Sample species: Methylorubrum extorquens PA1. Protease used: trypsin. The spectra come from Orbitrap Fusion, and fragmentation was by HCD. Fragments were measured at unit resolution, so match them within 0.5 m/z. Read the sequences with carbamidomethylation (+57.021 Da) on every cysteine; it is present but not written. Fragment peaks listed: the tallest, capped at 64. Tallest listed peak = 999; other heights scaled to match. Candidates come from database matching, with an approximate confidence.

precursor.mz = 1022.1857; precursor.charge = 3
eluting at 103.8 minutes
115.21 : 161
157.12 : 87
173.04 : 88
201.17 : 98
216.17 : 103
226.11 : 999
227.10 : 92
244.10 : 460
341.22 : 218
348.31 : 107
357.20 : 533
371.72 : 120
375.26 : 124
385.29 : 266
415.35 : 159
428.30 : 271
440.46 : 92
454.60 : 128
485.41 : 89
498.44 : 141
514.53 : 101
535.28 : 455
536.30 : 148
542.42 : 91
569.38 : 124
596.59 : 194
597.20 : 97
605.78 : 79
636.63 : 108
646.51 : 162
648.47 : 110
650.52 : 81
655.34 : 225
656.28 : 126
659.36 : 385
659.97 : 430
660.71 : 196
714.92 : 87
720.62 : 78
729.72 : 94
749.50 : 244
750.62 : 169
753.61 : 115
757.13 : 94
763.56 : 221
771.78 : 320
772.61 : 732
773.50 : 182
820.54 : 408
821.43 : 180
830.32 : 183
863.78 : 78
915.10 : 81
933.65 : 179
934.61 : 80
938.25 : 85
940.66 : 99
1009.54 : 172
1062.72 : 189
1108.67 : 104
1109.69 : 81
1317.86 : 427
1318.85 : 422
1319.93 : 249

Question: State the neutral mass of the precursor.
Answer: Mass (neutral) 3063.535 Da, computed as (m/z − 1.00728) × 3.

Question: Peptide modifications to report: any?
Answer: No modification to report.

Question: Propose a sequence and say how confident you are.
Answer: GWLAGGLDPAAVTVVDPQPSAEIATLCAER - 0.99

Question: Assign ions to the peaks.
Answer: 157.12 -> y1-H2O, 216.17 -> a2, 226.11 -> b2-H2O, 244.10 -> b2, 357.20 -> b3, 375.26 -> y3, 428.30 -> b4, 485.41 -> b5, 535.28 -> y4, 536.30 -> y4 isotope, 542.42 -> b6, 605.78 -> b13++, 648.47 -> y5, 655.34 -> b7, 656.28 -> b7 isotope, 659.36 -> y12++, 749.50 -> y6, 820.54 -> y7, 821.43 -> y7 isotope, 933.65 -> y8, 934.61 -> y8 isotope, 1009.54 -> b11, 1062.72 -> y9, 1108.67 -> b12, 1109.69 -> b12 isotope, 1317.86 -> y12, 1318.85 -> y12 isotope